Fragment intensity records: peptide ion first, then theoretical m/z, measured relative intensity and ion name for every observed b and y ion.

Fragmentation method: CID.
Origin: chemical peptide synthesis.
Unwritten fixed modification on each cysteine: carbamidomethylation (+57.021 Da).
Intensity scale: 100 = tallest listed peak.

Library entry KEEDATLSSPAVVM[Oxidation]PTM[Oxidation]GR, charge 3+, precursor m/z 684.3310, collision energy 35
289.142 / 5 (y5(2+))
362.659 / 15 (y6(2+))
379.176 / 2 (y3)
412.194 / 16 (y7(2+))
437.711 / 2 (b8(2+))
461.728 / 6 (y8(2+))
480.223 / 3 (y4)
502.214 / 2 (b4)
529.754 / 2 (b10(2+))
545.773 / 33 (y10(2+))
565.272 / 6 (b11(2+))
573.251 / 4 (b5)
577.276 / 100 (y5)
589.289 / 8 (y11(2+))
614.806 / 22 (b12(2+))
632.805 / 11 (y12(2+))
664.341 / 32 (b13(2+))
674.299 / 11 (b6)
724.312 / 43 (y6)
737.858 / 54 (b14(2+))
739.871 / 2 (y14(2+))
787.383 / 9 (b7)
823.380 / 31 (y7)
836.909 / 1 (b16(2+))
874.415 / 6 (b8)
897.424 / 4 (y17(2+))
910.426 / 6 (b17(2+))
922.448 / 8 (y8)
938.937 / 3 (b18(2+))
961.447 / 23 (b9)
993.486 / 3 (y9)
1090.538 / 6 (y10)
1129.537 / 9 (b11)
1228.606 / 8 (b12)
1327.674 / 4 (b13)
1474.709 / 2 (b14)

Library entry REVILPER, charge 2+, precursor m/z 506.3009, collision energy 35
175.119 / 27 (y1)
257.653 / 1 (y4(2+))
286.151 / 4 (b2)
354.724 / 1 (b6(2+))
385.219 / 5 (b3)
401.214 / 8 (y3)
428.250 / 2 (y7(2+))
498.303 / 100 (b4)
514.298 / 4 (y4)
611.388 / 38 (b5)
627.382 / 5 (y5)
708.440 / 2 (b6)
726.451 / 14 (y6)
837.483 / 44 (b7)
855.493 / 15 (y7)

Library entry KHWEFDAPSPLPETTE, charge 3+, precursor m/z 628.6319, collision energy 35
249.108 / 8 (y2)
350.156 / 3 (y3)
422.193 / 4 (b6(2+))
457.711 / 12 (b7(2+))
506.238 / 5 (b8(2+))
549.754 / 16 (b9(2+))
576.251 / 40 (y5)
581.283 / 1 (b4)
598.280 / 2 (b10(2+))
654.822 / 57 (b11(2+))
689.335 / 1 (y6)
703.349 / 3 (b12(2+))
728.352 / 1 (b5)
767.870 / 29 (b13(2+))
786.388 / 7 (y7)
818.394 / 31 (b14(2+))
843.378 / 2 (b6)
868.918 / 100 (b15(2+))
873.420 / 2 (y8)
914.416 / 5 (b7)
970.473 / 3 (y9)

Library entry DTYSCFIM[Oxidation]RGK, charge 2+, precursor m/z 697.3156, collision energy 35
204.134 / 1 (y2)
217.082 / 2 (b2)
360.235 / 10 (y3)
380.145 / 3 (b3)
464.231 / 5 (y7(2+))
467.177 / 7 (b4)
507.271 / 38 (y4)
589.278 / 43 (y9(2+))
620.355 / 21 (y5)
624.263 / 2 (b10(2+))
627.208 / 3 (b5)
639.802 / 100 (y10(2+))
767.423 / 19 (y6)
774.276 / 5 (b6)
887.360 / 6 (b7)
927.454 / 20 (y7)
1014.486 / 24 (y8)
1034.396 / 1 (b8)
1177.549 / 5 (y9)
1190.497 / 4 (b9)
1247.518 / 7 (b10)

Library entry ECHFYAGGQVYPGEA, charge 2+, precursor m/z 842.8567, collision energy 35
373.172 / 53 (y4)
536.235 / 29 (y5)
574.208 / 3 (b4)
575.243 / 2 (b10(2+))
635.304 / 3 (y6)
656.774 / 2 (b11(2+))
705.301 / 3 (b12(2+))
733.812 / 2 (b13(2+))
737.271 / 6 (b5)
763.362 / 2 (y7)
778.335 / 1 (y14(2+))
798.333 / 50 (b14(2+))
808.308 / 9 (b6)
820.384 / 5 (y8)
865.330 / 2 (b7)
877.405 / 3 (y9)
922.351 / 2 (b8)
948.442 / 4 (y10)
1050.410 / 6 (b9)
1111.505 / 2 (y11)
1149.478 / 34 (b10)
1312.542 / 100 (b11)

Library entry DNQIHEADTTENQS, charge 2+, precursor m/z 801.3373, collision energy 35
234.108 / 2 (y2)
348.151 / 7 (y3)
358.136 / 1 (b3)
471.220 / 2 (b4)
477.194 / 4 (y4)
578.242 / 15 (y5)
608.279 / 4 (b5)
627.765 / 3 (b11(2+))
679.289 / 9 (y6)
684.787 / 7 (b12(2+))
686.802 / 7 (y12(2+))
737.321 / 7 (b6)
743.824 / 3 (y13(2+))
748.816 / 100 (b13(2+))
794.316 / 2 (y7)
808.358 / 7 (b7)
865.353 / 2 (y8)
923.385 / 17 (b8)
994.396 / 2 (y9)
1024.433 / 23 (b9)
1125.481 / 13 (b10)
1131.455 / 8 (y10)
1244.539 / 3 (y11)
1254.523 / 33 (b11)
1368.566 / 13 (b12)

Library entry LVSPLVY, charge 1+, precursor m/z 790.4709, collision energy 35
281.150 / 3 (y2)
397.245 / 10 (b4)
491.286 / 42 (y4)
510.329 / 19 (b5)
578.318 / 19 (y5)
609.397 / 100 (b6)
677.387 / 1 (y6)

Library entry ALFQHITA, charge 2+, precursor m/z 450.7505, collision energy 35
185.128 / 26 (b2)
191.103 / 13 (y2)
304.187 / 2 (y3)
332.197 / 7 (b3)
355.703 / 3 (b6(2+))
358.690 / 45 (y6(2+))
406.227 / 100 (b7(2+))
415.232 / 9 (y7(2+))
441.246 / 40 (y4)
460.255 / 2 (b4)
569.304 / 13 (y5)
597.314 / 5 (b5)
710.398 / 27 (b6)
716.373 / 85 (y6)
811.446 / 15 (b7)
829.457 / 1 (y7)